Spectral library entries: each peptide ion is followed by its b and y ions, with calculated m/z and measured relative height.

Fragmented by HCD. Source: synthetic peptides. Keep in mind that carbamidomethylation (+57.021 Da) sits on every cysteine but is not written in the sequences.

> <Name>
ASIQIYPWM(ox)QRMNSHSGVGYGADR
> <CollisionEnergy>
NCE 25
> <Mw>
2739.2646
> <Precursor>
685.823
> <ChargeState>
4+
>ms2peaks
* 159.076;7 "b2"
* 175.119;4 "y1"
* 272.160;5 "b3"
* 400.219;16 "b4"
* 418.204;2 "y4"
* 441.209;1 "y9^2+"
* 509.739;2 "y10^2+"
* 513.303;7 "b5"
* 581.268;1 "y5"
* 594.598;1 "y16^3+"
* 656.625;3 "y17^3+"
* 688.976;75 "y18^3+"
* 743.330;100 "y19^3+"
* 775.030;2 "b20^3+"
* 781.025;86 "y20^3+"
* 794.379;5 "y8"
* 817.716;9 "b22^3+"
* 823.711;59 "y21^3+"
* 861.406;11 "y22^3+"
* 881.411;6 "y9"
* 890.416;2 "y23^3+"
* 891.394;4 "y16^2+"
* 1032.960;12 "y18^2+"
* 1114.492;4 "y19^2+"

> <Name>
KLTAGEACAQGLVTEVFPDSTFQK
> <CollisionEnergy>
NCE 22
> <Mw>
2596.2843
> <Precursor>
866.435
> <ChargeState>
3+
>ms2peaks
* 147.113;3 "y1"
* 242.186;1 "b2"
* 275.171;4 "y2"
* 411.703;9 "y7^2+"
* 422.240;2 "y3"
* 485.237;9 "y8^2+"
* 515.753;1 "b10^2+"
* 544.264;14 "b11^2+"
* 600.335;4 "b6"
* 600.806;27 "b12^2+"
* 610.320;3 "y5"
* 649.817;11 "y11^2+"
* 650.340;40 "b13^2+"
* 671.372;4 "b7"
* 700.864;21 "b14^2+"
* 725.346;3 "y6"
* 765.385;43 "b15^2+"
* 814.919;53 "b16^2+"
* 822.399;100 "y7"
* 831.403;2 "b8"
* 888.453;23 "b17^2+"
* 969.468;83 "y8"
* 1030.499;5 "b10"
* 1068.536;39 "y9"
* 1087.520;7 "b11"
* 1088.533;5 "b21^2+"
* 1197.579;19 "y10"
* 1200.604;13 "b12"
* 1226.097;4 "b23^2+"
* 1298.626;32 "y11"
* 1299.673;35 "b13"
* 1397.695;9 "y12"
* 1400.720;2 "b14"

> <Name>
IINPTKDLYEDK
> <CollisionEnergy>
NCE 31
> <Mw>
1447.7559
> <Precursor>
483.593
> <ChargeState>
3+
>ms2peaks
* 147.113;17 "y1"
* 227.175;26 "b2"
* 262.140;33 "y2"
* 277.626;1 "y4^2+"
* 341.218;5 "b3"
* 391.182;10 "y3"
* 455.729;4 "y7^2+"
* 506.253;9 "y8^2+"
* 554.246;18 "y4"
* 554.780;100 "y9^2+"
* 611.801;57 "y10^2+"
* 651.832;1 "b11^2+"
* 667.330;14 "y5"
* 668.343;24 "y11^2+"
* 782.357;29 "y6"
* 910.452;20 "y7"
* 1011.499;16 "y8"
* 1108.552;17 "y9"
* 1222.595;1 "y10"

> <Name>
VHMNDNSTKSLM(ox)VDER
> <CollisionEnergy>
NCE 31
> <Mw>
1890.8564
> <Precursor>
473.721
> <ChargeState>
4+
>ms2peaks
* 175.119;36 "y1"
* 237.135;52 "b2"
* 304.162;100 "y2"
* 368.175;19 "b3"
* 419.188;50 "y3"
* 482.218;13 "b4"
* 497.255;14 "y8^2+"
* 518.257;45 "y4"
* 547.779;13 "y9^2+"
* 591.295;18 "y10^2+"
* 597.245;31 "b5"
* 665.292;4 "y5"
* 778.376;5 "y6"
* 865.408;19 "y7"

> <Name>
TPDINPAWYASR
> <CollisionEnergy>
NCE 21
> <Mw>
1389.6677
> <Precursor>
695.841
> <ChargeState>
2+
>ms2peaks
* 175.119;2 "y1"
* 199.108;10 "b2"
* 262.151;4 "y2"
* 314.135;23 "b3"
* 333.188;9 "y3"
* 425.714;3 "y7^2+"
* 427.219;45 "b4"
* 482.735;5 "y8^2+"
* 496.251;18 "y4"
* 541.262;59 "b5"
* 596.791;6 "y10^2+"
* 638.314;2 "b6"
* 645.317;44 "y11^2+"
* 682.331;14 "y5"
* 709.352;6 "b7"
* 753.368;6 "y6"
* 850.421;100 "y7"
* 895.431;6 "b8"
* 964.464;70 "y8"
* 1058.494;3 "b9"
* 1077.548;11 "y9"
* 1192.575;12 "y10"
* 1216.563;1 "b11"

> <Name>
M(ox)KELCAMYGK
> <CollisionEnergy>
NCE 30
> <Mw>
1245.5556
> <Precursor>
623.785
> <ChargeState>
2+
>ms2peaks
* 147.113;24 "y1"
* 204.134;47 "y2"
* 276.138;32 "b2"
* 367.198;36 "y3"
* 375.170;4 "b6^2+"
* 405.180;26 "b3"
* 498.238;20 "y4"
* 518.264;11 "b4"
* 550.267;12 "y9^2+"
* 569.275;24 "y5"
* 729.306;39 "y6"
* 749.332;6 "b6"
* 842.390;56 "y7"
* 880.373;23 "b7"
* 971.432;100 "y8"
* 1043.436;14 "b8"
* 1099.527;15 "y9"
* 1100.457;5 "b9"

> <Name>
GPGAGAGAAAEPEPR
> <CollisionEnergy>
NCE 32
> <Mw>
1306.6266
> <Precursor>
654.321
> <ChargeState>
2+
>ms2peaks
* 155.081;33 "b2"
* 175.119;16 "y1"
* 212.103;36 "b3"
* 272.172;70 "y2"
* 283.140;38 "b4"
* 340.162;23 "b5"
* 411.199;21 "b6"
* 498.267;58 "y4"
* 539.257;13 "b8"
* 610.294;12 "b9"
* 625.810;8 "y14^2+"
* 627.310;13 "y5"
* 698.347;31 "y6"
* 769.384;45 "y7"
* 810.374;8 "b11"
* 840.421;24 "y8"
* 897.442;100 "y9"
* 968.480;34 "y10"
* 1025.501;81 "y11"
* 1036.469;7 "b13"
* 1096.538;13 "y12"
* 1153.560;32 "y13"

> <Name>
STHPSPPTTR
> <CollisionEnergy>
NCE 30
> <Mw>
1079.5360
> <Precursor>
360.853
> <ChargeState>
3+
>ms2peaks
* 175.119;18 "y1"
* 189.087;3 "b2"
* 237.637;6 "y4^2+"
* 255.619;8 "b5^2+"
* 276.167;10 "y2"
* 286.164;12 "y5^2+"
* 304.145;7 "b6^2+"
* 326.146;44 "b3"
* 377.214;41 "y3"
* 423.199;7 "b4"
* 474.267;100 "y4"
* 510.231;55 "b5"
* 571.320;10 "y5"
* 607.283;3 "b6"
* 658.352;2 "y6"
* 755.405;6 "y7"